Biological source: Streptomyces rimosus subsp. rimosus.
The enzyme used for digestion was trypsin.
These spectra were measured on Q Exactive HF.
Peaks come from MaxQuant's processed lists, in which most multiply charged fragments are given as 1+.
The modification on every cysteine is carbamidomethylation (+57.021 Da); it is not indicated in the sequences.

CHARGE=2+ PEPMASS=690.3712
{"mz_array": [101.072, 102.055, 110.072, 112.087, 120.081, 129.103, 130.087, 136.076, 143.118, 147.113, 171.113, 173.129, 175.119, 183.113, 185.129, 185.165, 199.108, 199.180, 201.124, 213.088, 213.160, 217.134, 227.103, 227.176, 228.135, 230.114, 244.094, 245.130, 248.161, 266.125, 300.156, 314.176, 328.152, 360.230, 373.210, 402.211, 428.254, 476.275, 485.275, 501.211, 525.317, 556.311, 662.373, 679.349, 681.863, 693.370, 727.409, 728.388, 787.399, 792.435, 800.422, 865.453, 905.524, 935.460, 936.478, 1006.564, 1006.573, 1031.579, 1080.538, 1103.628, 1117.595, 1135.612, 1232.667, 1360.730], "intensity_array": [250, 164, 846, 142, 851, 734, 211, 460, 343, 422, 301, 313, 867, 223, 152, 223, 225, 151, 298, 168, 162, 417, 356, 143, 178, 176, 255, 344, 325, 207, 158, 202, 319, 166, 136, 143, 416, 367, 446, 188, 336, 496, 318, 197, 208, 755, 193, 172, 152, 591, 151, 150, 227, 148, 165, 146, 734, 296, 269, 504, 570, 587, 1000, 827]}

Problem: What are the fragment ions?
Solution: 147.113: y1 | 428.254: y4 | 485.275: y5 | 556.311: y6 | 693.370: y7 | 792.435: y8 | 905.524: y9 | 1006.564: y10 | 1135.612: y11 | 1232.667: y12 | 245.130: b2 | 129.103: y1-H2O | 130.087: y1-NH3 | 314.176: y3-NH3 | 1117.595: y11-H2O | 217.134: a2 | 681.863: precursor-NH3++ | 185.165: LV-CO internal | 199.108: PE-CO internal | 213.160: LV internal | 227.103: PE internal | 266.125: HAG internal | 328.152: PET internal | 102.055: imm. E | 110.072: imm. H | 120.081: imm. F

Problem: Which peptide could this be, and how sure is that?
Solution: FPETLVHAGPPSK (prob. 99%)

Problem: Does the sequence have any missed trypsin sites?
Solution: There are none.